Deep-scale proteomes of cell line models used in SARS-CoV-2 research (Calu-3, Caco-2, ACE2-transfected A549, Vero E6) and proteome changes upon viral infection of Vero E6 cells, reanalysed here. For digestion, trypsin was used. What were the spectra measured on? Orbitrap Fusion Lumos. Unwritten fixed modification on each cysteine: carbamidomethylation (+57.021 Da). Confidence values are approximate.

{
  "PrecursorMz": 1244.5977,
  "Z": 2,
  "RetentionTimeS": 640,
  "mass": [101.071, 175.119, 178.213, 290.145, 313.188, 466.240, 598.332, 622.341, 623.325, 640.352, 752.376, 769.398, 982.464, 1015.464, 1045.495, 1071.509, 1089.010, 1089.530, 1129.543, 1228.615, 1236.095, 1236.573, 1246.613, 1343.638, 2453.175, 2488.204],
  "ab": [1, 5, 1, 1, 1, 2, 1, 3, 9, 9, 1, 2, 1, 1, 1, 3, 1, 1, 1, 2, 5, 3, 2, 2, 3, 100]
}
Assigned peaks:
101.071,imm. Q
175.119,y1+
290.145,y2+
313.188,b3+
466.240,int PPRD
622.341,y5-H2O+
623.325,y5-NH3+
640.352,y5+
752.376,y6-NH3+
769.398,y6+
982.464,y8-NH3+
1015.464,b11+
1129.543,y9-NH3+
1236.095,parent-NH3++
1343.638,y11-NH3+
2488.204,parent+
Candidates:
* ALQSGQCAGAALDVFTEEPPRDR: good
PTMs: only the fixed ones; Monoisotopic mass: 2487.1812 Da; Bond coverage: 6 of 22; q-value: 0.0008; Residues the ladder does not order: A1-Q3, S4-A11, L12-E17, P19-R21